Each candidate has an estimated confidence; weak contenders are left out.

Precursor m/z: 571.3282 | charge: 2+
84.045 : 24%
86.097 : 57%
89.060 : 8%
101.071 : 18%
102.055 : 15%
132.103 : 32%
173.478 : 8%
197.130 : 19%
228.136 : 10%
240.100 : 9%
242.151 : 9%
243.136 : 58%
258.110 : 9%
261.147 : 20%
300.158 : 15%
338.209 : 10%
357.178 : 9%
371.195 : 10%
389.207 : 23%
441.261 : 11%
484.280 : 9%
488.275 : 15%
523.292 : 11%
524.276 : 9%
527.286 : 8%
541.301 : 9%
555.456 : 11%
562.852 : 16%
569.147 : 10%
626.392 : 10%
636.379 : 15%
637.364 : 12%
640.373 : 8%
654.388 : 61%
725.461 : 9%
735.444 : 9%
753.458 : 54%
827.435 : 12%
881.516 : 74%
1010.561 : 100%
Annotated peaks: 132.103 y1, 261.147 y2, 389.207 y3, 488.275 y4, 242.151 b2, 484.280 b4, 541.301 b5, 654.388 b6, 753.458 b7, 881.516 b8, 1010.561 b9, 243.136 y2-H2O, 371.195 y3-H2O, 640.373 y6-H2O, 338.209 b3-NH3, 523.292 b5-H2O, 524.276 b5-NH3, 636.379 b6-H2O, 637.364 b6-NH3, 735.444 b7-H2O, 101.071 a1, 626.392 a6, 725.461 a7, 228.136 internal-VQ, 240.100 internal-QE-H2O, 258.110 internal-QE, 300.158 internal-LEG, 357.178 internal-VQE, 84.045 imm E-H2O, 86.097 imm L/I, 102.055 imm E
Peptide: QLLEGLVQEL (prob. 99%)
Modified residues: none
Formula: C51H88N12O17
Cleavages seen: 7 of 9
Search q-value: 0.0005
Order not shown by the fragments: Q1-L2, L3-E4

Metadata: Organism of origin: Homo sapiens. Measurement was carried out with no protease digestion. The mass spectrometer was Orbitrap Fusion.